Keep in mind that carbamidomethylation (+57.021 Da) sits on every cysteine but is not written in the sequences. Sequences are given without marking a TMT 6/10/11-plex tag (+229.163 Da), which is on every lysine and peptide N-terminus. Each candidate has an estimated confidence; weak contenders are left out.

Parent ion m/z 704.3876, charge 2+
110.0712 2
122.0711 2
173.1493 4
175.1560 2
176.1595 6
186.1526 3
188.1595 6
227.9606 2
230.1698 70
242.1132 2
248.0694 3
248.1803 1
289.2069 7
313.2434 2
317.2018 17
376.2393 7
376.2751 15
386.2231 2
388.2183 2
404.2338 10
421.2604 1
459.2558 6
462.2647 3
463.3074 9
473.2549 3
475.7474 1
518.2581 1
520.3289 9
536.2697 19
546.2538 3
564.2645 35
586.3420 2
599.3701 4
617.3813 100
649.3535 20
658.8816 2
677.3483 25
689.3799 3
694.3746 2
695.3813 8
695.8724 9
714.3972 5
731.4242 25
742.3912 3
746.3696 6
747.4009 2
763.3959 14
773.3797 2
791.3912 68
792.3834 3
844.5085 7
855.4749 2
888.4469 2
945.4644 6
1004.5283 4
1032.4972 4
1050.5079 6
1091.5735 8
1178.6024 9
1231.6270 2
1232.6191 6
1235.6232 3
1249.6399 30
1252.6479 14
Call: SSCLNPGSK, confident, 99%
Modified residues: only the fixed ones | Theoretical neutral mass: 1406.7593 Da | Precursor mass error: +0.9 ppm | Cleavages seen: 8 of 8 | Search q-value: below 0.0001 | Protein: Replication factor C subunit 1 (Gnf1, P35600) | Location: 219-227
Assignments: 230.1698 = cleaved tag | 242.1132 = internal-PGS | 248.0694 = internal-SC | 289.2069 = a1 | 317.2018 = b1 | 376.2393 = a2 | 376.2751 = y1 | 386.2231 = b2-H2O | 404.2338 = b2 | 463.3074 = y2 | 520.3289 = y3 | 536.2697 = a3 | 546.2538 = b3-H2O | 564.2645 = b3 | 599.3701 = y4-H2O | 617.3813 = y4 | 649.3535 = a4 | 677.3483 = b4 | 695.3813 = p-H2O^2 | 695.8724 = p-NH3^2 | 714.3972 = y5-NH3 | 731.4242 = y5 | 763.3959 = a5 | 773.3797 = b5-H2O | 791.3912 = b5 | 844.5085 = y6 | 888.4469 = b6 | 945.4644 = b7 | 1032.4972 = b8 | 1091.5735 = y8

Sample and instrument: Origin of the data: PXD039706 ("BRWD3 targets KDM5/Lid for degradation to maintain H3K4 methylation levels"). Biological source: Drosophila melanogaster. Conditions of this sample: material: embryos; time: 18-24 h after egg laying; extract: anti-HA immunoprecipitation; mixed conditions: BRWD3-HA IP and Oregon-R control IP, 3 replicates each. The protease here was trypsin. Fragmentation by HCD; spectra measured on Orbitrap Fusion.